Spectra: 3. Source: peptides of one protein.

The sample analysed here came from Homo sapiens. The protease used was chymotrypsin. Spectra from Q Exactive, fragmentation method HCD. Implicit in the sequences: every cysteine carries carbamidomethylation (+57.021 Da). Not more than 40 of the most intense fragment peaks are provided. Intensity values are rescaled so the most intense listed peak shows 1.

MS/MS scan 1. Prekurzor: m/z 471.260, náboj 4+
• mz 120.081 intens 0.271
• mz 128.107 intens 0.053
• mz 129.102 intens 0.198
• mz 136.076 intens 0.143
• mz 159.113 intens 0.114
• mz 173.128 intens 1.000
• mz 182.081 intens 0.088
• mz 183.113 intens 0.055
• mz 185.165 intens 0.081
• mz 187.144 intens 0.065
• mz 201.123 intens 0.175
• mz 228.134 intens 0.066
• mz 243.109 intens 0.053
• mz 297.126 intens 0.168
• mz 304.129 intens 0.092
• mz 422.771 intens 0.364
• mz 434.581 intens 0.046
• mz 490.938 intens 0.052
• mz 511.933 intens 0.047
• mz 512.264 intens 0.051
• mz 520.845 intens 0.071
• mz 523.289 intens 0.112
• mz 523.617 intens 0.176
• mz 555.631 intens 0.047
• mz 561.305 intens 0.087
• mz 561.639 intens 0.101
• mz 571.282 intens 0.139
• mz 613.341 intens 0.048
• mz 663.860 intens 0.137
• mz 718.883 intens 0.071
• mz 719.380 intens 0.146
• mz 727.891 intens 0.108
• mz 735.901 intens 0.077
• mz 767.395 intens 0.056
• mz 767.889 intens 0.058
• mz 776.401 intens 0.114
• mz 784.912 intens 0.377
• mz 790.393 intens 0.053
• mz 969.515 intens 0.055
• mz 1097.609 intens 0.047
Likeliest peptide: TVINQTQKENLRKFY
Chance of being right: 0.99
Peak identities:
* 182.081 = y1
* 613.341 = y4
* 969.515 = y7
* 1097.609 = y8
* 663.860 = y10++
* 727.891 = y11++
* 784.912 = y12++
* 561.305 = y13+++
* 201.123 = b2
* 718.883 = y11-H2O++
* 719.380 = y11-NH3++
* 776.401 = y12-NH3++
* 183.113 = b2-H2O
* 173.128 = a2
* 228.134 = internal IN
* 243.109 = internal NQ
* 120.081 = imm. F
* 136.076 = imm. Y
* 561.639 = y13+++ isotope

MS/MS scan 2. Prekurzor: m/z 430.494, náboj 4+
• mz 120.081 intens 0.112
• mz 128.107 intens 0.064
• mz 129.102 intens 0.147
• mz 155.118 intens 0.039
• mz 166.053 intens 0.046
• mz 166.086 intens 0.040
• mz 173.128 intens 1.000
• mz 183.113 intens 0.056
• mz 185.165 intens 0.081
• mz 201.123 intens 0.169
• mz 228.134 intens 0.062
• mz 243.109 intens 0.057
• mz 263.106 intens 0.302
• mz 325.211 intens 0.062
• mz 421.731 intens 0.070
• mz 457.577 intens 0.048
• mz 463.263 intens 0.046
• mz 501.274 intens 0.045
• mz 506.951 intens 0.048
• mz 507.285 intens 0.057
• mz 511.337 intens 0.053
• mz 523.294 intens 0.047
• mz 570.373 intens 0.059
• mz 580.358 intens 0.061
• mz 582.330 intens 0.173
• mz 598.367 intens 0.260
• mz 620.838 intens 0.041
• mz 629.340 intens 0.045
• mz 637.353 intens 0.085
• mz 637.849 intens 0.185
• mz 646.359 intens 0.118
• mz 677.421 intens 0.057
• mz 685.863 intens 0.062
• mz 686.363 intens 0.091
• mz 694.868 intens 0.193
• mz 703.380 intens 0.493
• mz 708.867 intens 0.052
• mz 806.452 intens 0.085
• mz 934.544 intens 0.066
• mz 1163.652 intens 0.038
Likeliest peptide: TVINQTQKENLRKF
Chance of being right: 0.99
Peak identities:
* 166.086 = y1
* 806.452 = y6
* 934.544 = y7
* 1163.652 = y9
* 582.330 = y9++
* 646.359 = y10++
* 703.380 = y11++
* 506.951 = y12+++
* 201.123 = b2
* 523.294 = y8-NH3++
* 637.353 = y10-H2O++
* 637.849 = y10-NH3++
* 694.868 = y11-NH3++
* 183.113 = b2-H2O
* 173.128 = a2
* 228.134 = internal IN
* 243.109 = internal NQ
* 120.081 = imm. F
* 507.285 = y12+++ isotope

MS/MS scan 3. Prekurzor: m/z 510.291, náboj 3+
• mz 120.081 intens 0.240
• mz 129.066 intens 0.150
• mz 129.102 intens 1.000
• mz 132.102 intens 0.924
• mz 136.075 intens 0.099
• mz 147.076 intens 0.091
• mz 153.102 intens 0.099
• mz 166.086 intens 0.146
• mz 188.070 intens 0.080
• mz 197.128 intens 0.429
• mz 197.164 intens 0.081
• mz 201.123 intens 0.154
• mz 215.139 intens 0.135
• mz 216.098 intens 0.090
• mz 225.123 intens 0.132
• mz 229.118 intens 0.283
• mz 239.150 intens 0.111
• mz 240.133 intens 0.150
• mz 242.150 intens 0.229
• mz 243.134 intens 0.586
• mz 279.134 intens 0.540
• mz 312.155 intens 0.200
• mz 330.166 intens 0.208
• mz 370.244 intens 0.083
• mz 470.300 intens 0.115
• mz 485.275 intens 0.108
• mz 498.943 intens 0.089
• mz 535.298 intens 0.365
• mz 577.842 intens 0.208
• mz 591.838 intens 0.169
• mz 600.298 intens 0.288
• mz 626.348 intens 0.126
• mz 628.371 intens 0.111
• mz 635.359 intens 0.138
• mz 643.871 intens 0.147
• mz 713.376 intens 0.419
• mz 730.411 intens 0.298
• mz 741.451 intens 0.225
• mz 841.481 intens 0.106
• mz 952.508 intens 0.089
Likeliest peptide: KQLDDLKVELSQL
Chance of being right: 0.99
Peak identities:
* 132.102 = y1
* 370.244 = b3
* 485.275 = b4
* 600.298 = b5
* 713.376 = b6
* 841.481 = b7
* 535.298 = b9++
* 591.838 = b10++
* 635.359 = b11++
* 242.150 = y2-H2O
* 243.134 = y2-NH3
* 330.166 = y3-NH3
* 239.150 = b2-H2O
* 240.133 = b2-NH3
* 120.081 = b2-H2O++
* 626.348 = b11-H2O++
* 201.123 = internal LS
* 216.098 = internal SQ
* 229.118 = internal LD
* 470.300 = internal LKVE

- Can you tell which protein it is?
  Large ribosomal subunit protein uL29 (RPL35, P42766).

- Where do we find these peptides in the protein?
  KQLDDLKVELSQL (19-31), TVINQTQKENLRKF (59-72), TVINQTQKENLRKFY (59-73).

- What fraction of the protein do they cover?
  28 of its 123 residues (23%).